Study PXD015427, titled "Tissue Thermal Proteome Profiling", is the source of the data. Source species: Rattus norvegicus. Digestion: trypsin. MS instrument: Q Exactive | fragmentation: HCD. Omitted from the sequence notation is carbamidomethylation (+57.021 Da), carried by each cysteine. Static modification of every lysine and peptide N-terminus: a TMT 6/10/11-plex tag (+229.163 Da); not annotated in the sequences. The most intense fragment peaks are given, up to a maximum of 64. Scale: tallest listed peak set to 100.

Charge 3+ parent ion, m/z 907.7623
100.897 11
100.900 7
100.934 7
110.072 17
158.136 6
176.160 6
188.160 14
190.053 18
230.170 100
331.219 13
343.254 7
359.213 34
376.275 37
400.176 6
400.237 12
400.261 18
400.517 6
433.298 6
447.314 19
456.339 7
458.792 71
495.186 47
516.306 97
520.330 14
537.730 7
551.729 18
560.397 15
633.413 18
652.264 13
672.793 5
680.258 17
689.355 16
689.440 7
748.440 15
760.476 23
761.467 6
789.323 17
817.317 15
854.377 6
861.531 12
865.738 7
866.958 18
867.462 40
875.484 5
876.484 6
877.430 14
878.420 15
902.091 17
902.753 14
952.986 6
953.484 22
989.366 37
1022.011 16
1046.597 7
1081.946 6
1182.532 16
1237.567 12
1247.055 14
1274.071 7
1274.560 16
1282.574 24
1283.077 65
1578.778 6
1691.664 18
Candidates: no peptide assigned
Measured neutral mass: 2720.265 Da